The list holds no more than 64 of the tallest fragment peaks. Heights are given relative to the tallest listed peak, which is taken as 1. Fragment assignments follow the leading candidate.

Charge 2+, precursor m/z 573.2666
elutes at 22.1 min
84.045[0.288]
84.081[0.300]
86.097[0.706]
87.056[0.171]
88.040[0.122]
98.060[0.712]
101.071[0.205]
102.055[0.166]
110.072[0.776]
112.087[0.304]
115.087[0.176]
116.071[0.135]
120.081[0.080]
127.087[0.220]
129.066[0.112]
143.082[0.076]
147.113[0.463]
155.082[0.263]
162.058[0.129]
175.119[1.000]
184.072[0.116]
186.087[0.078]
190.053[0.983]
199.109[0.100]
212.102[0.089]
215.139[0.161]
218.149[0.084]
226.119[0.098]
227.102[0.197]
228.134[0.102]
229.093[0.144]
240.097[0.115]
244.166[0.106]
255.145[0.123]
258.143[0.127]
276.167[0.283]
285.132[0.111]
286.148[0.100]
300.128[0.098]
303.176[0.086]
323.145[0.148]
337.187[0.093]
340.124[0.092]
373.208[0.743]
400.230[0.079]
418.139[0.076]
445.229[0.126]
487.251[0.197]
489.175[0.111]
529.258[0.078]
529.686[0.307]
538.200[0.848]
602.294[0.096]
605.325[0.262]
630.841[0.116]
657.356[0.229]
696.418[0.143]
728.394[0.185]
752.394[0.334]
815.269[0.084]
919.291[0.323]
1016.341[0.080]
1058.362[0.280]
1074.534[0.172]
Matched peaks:
| m/z | ion |
|---|---|
| 147.113 | y1 |
| 373.208 | y3 |
| 487.251 | y4 |
| 657.356 | y6 |
| 728.394 | y7 |
| 190.053 | b1 |
| 418.139 | b3 |
| 489.175 | b4 |
| 258.143 | y2-H2O |
| 240.097 | b2-CH4SO |
| 162.058 | a1 |
| 300.128 | int NNA |
| 84.045 | imm. E-H2O |
| 84.081 | imm. K-NH3 |
| 86.097 | imm. L/I |
| 87.056 | imm. N |
| 102.055 | imm. E |
Peptide candidates:
#1 [+42.0106]-M[+15.9949]NNAGLNPEK (prob. 0.99)
Formula: C46H76N14O18S | Bond coverage: 6 of 9 | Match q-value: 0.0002 | Taxon: Canis lupus | Neutral mass: 1144.519 Da | Residues the ladder does not order: G5-L6, P8-E9

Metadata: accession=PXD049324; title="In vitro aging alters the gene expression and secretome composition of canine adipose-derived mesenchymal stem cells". The origin of the sample is Canis lupus familiaris. Sample details: strain: adipose-derived mesenchymal stem cells; material: secretome (conditioned culture medium); health: healthy donor; medium: serum-free DMEM low glucose, 48 h; extract: TCA/deoxycholate protein precipitation, trypsin digest. The sample was digested using trypsin. Instrument of acquisition: Q Exactive Plus.